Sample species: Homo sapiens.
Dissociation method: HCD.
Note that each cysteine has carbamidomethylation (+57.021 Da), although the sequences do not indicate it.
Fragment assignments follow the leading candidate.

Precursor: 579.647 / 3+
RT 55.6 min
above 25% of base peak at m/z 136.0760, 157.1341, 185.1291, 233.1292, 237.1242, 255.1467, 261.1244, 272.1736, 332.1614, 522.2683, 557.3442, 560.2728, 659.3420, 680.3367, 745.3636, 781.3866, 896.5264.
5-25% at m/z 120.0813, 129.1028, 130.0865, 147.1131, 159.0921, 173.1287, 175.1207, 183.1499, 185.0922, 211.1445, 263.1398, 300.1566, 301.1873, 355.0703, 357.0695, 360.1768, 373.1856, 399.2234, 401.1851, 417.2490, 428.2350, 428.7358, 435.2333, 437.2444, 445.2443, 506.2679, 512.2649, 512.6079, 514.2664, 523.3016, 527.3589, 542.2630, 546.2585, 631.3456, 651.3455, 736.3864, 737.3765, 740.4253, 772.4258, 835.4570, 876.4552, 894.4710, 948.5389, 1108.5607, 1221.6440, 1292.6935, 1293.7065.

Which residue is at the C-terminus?
Arginine, written R.

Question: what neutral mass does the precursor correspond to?
Using (m/z − 1.00728) × 3, the mass is 1735.919 Da.

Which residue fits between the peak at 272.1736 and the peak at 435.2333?
The distance between the peaks is 163.0597, which fits the residue mass of tyrosine (Y), 163.0633.

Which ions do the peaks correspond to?
136.0760 = imm Y, 157.1341 = a2, 175.1207 = y1, 183.1499 = internal-IP-CO, 185.1291 = b2, 211.1445 = internal-IP, 233.1292 = internal-PY-CO, 255.1467 = y2-NH3, 261.1244 = internal-PY, 272.1736 = y2, 300.1566 = internal-AID, 332.1614 = y6-NH3(2+), 399.2234 = internal-AIDV, 417.2490 = a4, 435.2333 = y3, 445.2443 = b4, 522.2683 = y4, 560.2728 = internal-PYAID, 659.3420 = internal-PYAIDV, 680.3367 = y6, 781.3866 = y7, 876.4552 = y8-H2O, 894.4710 = y8, 1108.5607 = y10, 1221.6440 = y11, 1292.6935 = y12, 1293.7065 = y12+i

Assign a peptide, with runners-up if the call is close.
1. AIPYAIDVLTTGSYPR	0.99

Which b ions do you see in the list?
b2 and b4.